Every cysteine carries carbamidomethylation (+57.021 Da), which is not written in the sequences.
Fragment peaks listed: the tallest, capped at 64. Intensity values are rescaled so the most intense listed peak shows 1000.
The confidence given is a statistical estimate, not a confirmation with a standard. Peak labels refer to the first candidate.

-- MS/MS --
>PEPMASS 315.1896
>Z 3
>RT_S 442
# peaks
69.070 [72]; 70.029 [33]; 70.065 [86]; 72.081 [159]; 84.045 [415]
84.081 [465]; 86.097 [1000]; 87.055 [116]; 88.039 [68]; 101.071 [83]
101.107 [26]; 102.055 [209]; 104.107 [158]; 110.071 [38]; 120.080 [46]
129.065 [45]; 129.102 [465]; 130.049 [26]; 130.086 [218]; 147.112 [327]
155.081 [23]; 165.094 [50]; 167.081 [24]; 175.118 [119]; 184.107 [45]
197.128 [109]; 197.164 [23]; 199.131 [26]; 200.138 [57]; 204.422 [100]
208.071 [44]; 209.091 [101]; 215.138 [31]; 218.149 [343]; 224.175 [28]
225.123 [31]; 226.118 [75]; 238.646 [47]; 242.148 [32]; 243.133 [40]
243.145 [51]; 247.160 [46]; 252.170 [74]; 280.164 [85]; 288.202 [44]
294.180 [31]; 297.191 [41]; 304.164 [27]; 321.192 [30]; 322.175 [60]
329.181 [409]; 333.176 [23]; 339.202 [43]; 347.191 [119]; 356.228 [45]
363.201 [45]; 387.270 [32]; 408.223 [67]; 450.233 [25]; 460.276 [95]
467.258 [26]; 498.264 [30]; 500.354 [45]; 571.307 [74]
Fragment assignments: 84.045 E-H2O immonium, 84.081 K-NH3 immonium, 86.097 L/I immonium, 87.055 a1+, 101.071 Q immonium, 101.107 K immonium, 102.055 E immonium, 129.102 y1-H2O+, 130.086 y1-NH3+, 147.112 y1+, 165.094 y3-H2O++, 200.138 y2-H2O+, 215.138 internal LE-CO, 218.149 y2+, 225.123 internal LE-H2O, 226.118 b2-NH3+, 242.148 internal IQ, 243.133 internal LE, 243.145 b2+, 329.181 y3-H2O+, 339.202 b3-NH3+, 347.191 y3+, 356.228 b3+, 460.276 y4+, 467.258 b4-NH3+, 571.307 y5-NH3+
Likeliest peptide: NKIQLEAK (firm)
Formula: C41H74N12O13; Calculated monoisotopic mass: 942.5498 Da; Precursor mass error: -3.0 ppm; Matched intensity: 70%; Residues the ladder does not order: N1-K2

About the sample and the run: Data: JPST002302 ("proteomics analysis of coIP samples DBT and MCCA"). This sample is of Mus musculus origin. Recorded for this sample: genotype: wild type; treatment: anti-MCCA antibody pull-down. Digested with trypsin. Measured on Q Exactive (HCD).